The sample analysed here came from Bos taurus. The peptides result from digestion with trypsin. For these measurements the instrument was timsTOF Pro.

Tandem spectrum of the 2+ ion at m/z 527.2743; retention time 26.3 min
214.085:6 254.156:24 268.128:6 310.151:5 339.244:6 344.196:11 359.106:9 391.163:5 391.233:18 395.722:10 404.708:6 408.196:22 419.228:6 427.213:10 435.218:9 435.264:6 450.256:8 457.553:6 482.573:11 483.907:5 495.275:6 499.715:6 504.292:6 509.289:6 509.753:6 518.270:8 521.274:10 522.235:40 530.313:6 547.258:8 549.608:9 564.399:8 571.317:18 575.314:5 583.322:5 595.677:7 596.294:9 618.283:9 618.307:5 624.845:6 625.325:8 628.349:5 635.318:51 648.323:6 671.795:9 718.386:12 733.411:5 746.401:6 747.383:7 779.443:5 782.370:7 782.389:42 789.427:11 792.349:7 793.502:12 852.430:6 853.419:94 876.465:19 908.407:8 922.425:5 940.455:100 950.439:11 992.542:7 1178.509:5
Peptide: LSAFLNNM[+15.9949]K (0.99)
Modifications: oxidation on M8
Matched intensity: 57%
Bonds covered: 6 of 8
Precursor neutral mass: 1052.534 Da
Order not shown by the fragments: N7-K9
Peak annotations:
408.20  y3
522.24  y4
635.32  y5
782.39  y6
853.42  y7
427.21  y7++
940.46  y8
419.23  b4
344.20  y3-CH4SO
391.16  y3-NH3
571.32  y5-CH4SO
618.28  y5-NH3
718.39  y6-CH4SO
789.43  y7-CH4SO
628.35  b6-H2O
391.23  a4
495.28  precursor-CH4SO++
518.27  precursor-H2O++